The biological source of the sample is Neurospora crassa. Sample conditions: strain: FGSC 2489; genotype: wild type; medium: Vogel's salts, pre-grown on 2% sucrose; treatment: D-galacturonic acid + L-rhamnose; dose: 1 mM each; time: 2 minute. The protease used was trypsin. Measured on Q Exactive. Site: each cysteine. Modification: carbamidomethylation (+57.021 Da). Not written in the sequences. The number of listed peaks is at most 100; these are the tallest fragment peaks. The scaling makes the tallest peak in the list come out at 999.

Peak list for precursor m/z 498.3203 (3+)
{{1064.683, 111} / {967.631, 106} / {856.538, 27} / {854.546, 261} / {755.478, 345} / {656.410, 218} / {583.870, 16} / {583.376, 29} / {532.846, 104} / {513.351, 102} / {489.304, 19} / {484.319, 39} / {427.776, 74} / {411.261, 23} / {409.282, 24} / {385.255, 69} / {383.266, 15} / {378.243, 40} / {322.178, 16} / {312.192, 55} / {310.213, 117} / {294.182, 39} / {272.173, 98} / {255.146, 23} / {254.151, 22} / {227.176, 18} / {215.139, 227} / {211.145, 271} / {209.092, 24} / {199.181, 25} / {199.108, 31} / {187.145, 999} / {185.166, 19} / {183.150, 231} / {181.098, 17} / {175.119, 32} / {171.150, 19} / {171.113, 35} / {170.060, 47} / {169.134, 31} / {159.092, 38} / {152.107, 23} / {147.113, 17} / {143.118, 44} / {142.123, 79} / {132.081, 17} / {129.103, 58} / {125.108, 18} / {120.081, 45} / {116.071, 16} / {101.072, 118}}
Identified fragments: 171.11: internal-TP-CO | 175.12: y(1) | 181.10: internal-TP-H2O | 183.15: internal-PL-CO | 187.15: a(2) | 199.11: internal-TP | 199.18: internal-LL-CO | 211.15: internal-PL | 215.14: b(2) | 227.18: internal-LL | 255.15: y(2)-NH3 | 272.17: y(2) | 294.18: internal-LTP-H2O | 310.21: b(3)-H2O | 312.19: internal-LTP | 378.24: y(6)^2 | 385.26: y(3) | 409.28: internal-PLVV | 411.26: b(4)-H2O | 427.78: y(7)^2 | 484.32: y(8)^2 | 513.35: y(4) | 532.85: y(9)^2 | 656.41: y(5) | 755.48: y(6) | 854.55: y(7) | 967.63: y(8) | 1064.68: y(9)
Match: TLLTPLVVE(+14.02)KLPR, fairly confident, 90%
Calculated monoisotopic mass: 1491.9389 Da; Precursor error: +0.1 ppm; Intensity explained: 83%; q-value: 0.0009; Protein: Ribosomal protein L14 (NCU00634, Q7SI18); Position in protein: 62-74; Precursor neutral mass: 1491.939 Da; Stretches of unproven order: T1-L2, L3-T4